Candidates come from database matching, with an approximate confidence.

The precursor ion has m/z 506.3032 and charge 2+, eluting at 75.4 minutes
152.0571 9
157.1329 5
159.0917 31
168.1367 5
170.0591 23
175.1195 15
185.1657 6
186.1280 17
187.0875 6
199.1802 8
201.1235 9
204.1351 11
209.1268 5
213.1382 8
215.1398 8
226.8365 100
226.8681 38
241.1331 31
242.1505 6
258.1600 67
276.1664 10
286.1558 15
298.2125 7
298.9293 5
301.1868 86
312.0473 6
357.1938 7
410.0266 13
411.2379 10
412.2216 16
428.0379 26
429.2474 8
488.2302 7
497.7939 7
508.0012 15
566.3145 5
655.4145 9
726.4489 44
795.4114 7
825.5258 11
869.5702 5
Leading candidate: WVALIQPGK, 99%
Molecular formula: C49H78N12O11 | Calculated monoisotopic mass: 1010.5913 Da | Error: +0.5 ppm | Matched intensity: 46% | Protein match: Large ribosomal subunit protein uL16 (rplP, P0ADY9) | Residues: 92-100 | Organism: Escherichia coli | Observed mass: 1010.592 Da | Cleavage: one end was not made by the enzyme
Ion assignments:
- 204.1351: y2+ +GK
- 301.1868: y3+ +P
- 429.2474: y4+ +Q
- 655.4145: y6+ +LI
- 726.4489: y7+ +A
- 825.5258: y8+ +V
- 286.1558: b2+ +WV
- 357.1938: b3+ +A
- 411.2379: y4-H2O+
- 412.2216: y4-NH3+
- 258.1600: a2+
- 497.7939: prec-NH3++
- 242.1505: IQ internal
- 298.2125: ALI internal
- 159.0917: Imm-W

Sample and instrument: Derived from Escherichia coli. Sample details: material: cells. The protease here was trypsin. The data were collected using HCD fragmentation.